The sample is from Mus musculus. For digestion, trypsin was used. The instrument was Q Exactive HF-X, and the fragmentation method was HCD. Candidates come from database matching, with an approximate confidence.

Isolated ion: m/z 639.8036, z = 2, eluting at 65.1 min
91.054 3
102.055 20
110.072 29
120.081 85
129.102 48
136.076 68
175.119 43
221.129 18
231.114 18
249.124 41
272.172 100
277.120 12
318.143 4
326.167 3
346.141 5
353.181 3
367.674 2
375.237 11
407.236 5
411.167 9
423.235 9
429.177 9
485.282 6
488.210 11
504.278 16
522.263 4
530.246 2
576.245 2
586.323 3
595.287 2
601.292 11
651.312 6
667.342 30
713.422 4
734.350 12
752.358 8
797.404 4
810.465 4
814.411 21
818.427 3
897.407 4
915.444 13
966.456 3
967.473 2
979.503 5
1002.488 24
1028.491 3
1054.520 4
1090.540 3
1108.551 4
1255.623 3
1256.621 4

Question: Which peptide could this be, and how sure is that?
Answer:
#1 EFSTFYESLR, probability 0.99

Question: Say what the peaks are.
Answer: 120.081 immonium F | 136.076 immonium Y | 175.119 y1 | 249.124 a2 | 667.342 y5 | 1002.488 y8 | 814.411 y6 | 102.055 a1 | 504.278 y4 | 277.120 b2 | 375.237 y3 | 346.141 b3-H2O